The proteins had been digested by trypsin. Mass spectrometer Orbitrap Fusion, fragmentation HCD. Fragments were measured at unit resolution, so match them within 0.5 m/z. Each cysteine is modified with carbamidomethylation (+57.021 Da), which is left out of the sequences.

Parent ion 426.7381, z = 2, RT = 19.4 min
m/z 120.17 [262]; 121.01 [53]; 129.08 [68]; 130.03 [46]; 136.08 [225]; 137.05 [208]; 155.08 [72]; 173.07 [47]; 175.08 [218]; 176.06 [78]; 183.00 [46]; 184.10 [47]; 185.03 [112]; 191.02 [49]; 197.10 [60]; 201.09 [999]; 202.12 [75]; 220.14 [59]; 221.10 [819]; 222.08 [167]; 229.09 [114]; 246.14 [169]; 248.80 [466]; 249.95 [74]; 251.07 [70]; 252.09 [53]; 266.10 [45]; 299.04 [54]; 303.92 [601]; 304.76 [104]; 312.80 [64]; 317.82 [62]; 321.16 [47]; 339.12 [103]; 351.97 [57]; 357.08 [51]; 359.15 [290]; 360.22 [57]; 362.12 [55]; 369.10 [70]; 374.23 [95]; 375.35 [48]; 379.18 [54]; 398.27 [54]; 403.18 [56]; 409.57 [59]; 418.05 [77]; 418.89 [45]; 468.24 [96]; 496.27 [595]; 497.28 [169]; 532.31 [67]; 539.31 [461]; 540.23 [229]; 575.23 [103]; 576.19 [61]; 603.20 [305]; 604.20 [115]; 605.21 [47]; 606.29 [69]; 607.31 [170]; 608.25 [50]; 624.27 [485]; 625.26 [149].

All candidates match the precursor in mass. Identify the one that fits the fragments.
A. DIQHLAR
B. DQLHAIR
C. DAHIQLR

Answer: A

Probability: 0.99
Matched peaks: 175.08 -> y1, 246.14 -> y2, 359.15 -> y3, 496.27 -> y4, 248.80 -> y4++, 624.27 -> y5, 229.09 -> b2, 357.08 -> b3, 607.31 -> b5, 339.12 -> b3-H2O, 201.09 -> a2, 360.22 -> y3 13C, 497.28 -> y4 13C, 608.25 -> b5 13C, 625.26 -> y5 13C